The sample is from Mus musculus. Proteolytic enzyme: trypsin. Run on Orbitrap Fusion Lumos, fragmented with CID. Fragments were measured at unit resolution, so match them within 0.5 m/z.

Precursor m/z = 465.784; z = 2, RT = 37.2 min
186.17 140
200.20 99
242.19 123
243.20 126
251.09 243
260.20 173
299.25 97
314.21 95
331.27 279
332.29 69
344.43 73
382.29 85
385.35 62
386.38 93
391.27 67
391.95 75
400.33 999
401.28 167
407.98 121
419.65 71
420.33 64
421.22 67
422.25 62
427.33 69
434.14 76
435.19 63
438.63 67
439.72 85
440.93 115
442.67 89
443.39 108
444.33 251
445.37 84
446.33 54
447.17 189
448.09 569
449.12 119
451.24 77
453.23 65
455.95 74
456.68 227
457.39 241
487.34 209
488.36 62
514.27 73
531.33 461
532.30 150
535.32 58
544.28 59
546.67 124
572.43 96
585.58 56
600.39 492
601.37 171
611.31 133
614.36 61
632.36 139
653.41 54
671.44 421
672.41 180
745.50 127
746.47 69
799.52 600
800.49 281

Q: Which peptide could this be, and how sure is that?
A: GKITSLAQL (high, 99%)

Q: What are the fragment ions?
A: 260.20: y_2 | 331.27: y_3 | 444.33: y_4 | 531.33: y_5 | 632.36: y_6 | 745.50: y_7 | 186.17: b_2 | 299.25: b_3 | 400.33: b_4 | 487.34: b_5 | 600.39: b_6 | 671.44: b_7 | 799.52: b_8 | 242.19: y_2-H2O | 243.20: y_2-NH3 | 314.21: y_3-NH3 | 427.33: y_4-NH3 | 514.27: y_5-NH3 | 614.36: y_6-H2O | 382.29: b_4-H2O | 653.41: b_7-H2O | 572.43: a_6 | 456.68: precursor-H2O^2 | 401.28: b_4 M+1 | 445.37: y_4 M+1 | 488.36: b_5 M+1 | 532.30: y_5 M+1 | 601.37: b_6 M+1 | 672.41: b_7 M+1 | 746.47: y_7 M+1 | 800.49: b_8 M+1

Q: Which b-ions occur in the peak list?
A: b2, b3, b4, b5, b6, b7 and b8.

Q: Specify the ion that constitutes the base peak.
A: The ion observed at m/z 400.33 is b_4. It represents the first 4 residues (GKIT), charge 1+.